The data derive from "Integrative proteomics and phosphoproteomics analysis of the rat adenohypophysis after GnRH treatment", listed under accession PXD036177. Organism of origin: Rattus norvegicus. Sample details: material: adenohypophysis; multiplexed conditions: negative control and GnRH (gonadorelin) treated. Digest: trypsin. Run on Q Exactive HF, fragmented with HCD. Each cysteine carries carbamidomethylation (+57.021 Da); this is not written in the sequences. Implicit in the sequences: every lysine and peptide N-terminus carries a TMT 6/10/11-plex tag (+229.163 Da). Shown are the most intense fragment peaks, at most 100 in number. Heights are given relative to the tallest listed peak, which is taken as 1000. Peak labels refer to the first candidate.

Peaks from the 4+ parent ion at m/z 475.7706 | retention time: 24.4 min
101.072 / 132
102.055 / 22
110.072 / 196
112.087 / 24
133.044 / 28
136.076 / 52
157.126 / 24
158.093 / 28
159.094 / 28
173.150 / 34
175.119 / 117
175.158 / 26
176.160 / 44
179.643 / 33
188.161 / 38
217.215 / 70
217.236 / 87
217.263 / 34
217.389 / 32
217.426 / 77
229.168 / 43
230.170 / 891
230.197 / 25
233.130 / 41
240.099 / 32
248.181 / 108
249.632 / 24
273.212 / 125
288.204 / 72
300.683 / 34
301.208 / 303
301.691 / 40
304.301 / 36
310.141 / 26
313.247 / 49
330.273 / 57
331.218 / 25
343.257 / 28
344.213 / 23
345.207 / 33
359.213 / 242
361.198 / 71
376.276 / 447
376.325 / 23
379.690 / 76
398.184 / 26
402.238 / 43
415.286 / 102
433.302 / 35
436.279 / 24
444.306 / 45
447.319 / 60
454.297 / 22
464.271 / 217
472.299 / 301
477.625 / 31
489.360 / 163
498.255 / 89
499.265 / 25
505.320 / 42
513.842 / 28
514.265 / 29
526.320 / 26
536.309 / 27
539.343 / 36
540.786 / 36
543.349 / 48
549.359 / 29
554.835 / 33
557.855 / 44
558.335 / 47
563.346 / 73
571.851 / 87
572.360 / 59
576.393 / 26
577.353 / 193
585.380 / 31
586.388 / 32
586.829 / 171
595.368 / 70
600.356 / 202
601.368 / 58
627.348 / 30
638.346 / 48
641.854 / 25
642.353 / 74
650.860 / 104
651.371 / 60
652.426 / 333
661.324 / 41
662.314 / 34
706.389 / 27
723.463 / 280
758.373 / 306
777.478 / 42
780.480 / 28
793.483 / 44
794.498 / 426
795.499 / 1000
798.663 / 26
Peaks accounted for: 175.119 y1+, 361.198 y2+, 498.255 y3+, 249.632 y3++, 661.324 y4+, 758.373 y5+, 379.690 y5++, 586.829 y7++, 650.860 y8++, 359.213 b1+, 472.299 b2+, 600.356 b3+, 571.851 b6++, 158.093 y1-NH3+, 642.353 y8-NH3++, 331.218 a1+, 444.306 a2+, 572.360 a3+, 398.184 int. PYH, 543.349 int. QGK, 101.072 immonium Q, 102.055 immonium E, 110.072 immonium H, 112.087 immonium R-NH3, 136.076 immonium Y, 159.094 immonium W, 230.170 intact tag
Peptide call: ELQQGKPYHWR
Certainty: very strong
Modified residues: only the fixed ones
Precursor neutral mass: 1899.053 Da